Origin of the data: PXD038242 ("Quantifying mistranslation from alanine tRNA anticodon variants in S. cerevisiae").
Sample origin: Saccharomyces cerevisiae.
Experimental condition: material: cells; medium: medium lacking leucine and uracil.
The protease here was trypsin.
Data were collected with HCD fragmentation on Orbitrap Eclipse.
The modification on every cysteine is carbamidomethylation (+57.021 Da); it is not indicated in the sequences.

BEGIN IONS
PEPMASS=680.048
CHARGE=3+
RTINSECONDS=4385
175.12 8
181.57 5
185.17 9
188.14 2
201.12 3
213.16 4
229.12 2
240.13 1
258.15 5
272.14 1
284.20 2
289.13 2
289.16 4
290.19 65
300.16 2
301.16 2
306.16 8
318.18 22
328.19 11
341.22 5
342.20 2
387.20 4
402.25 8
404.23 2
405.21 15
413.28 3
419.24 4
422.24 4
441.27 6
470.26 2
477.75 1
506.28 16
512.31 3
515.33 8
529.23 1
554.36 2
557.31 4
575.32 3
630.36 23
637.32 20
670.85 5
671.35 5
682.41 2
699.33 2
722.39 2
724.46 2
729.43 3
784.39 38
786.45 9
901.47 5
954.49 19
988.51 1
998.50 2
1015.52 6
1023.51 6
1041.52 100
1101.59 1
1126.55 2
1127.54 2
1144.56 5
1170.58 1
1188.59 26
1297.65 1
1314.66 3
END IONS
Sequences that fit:
* LVDLIK(+42.01)K(+42.01)ENDGVDIINR [90%]
Modified residues: acetylation on K6 and acetylation on K7
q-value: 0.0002
From protein: Glycogen phosphorylase (GPH1, P06738)
Taxon: Saccharomyces cerevisiae
Observed mass: 2037.122 Da
Peak identities: 175.12 y(1); 185.17 a(2); 213.16 b(2); 272.14 y(2)-NH3; 289.16 y(2); 328.19 b(3); 341.22 internal IIN; 342.20 internal DLI; 402.25 y(3); 413.28 a(4); 441.27 b(4); 470.26 internal K(+42.01)K(+42.01)E; 512.31 b(8)++; 515.33 y(4); 529.23 internal K(+42.01)END; 554.36 b(5); 630.36 y(5); 724.46 b(6); 729.43 y(6); 786.45 y(7); 901.47 y(8); 998.50 y(9)-NH3; 1015.52 y(9); 1126.55 y(10)-H2O; 1127.54 y(10)-NH3; 1144.56 y(10); 1297.65 y(11)-NH3; 1314.66 y(11)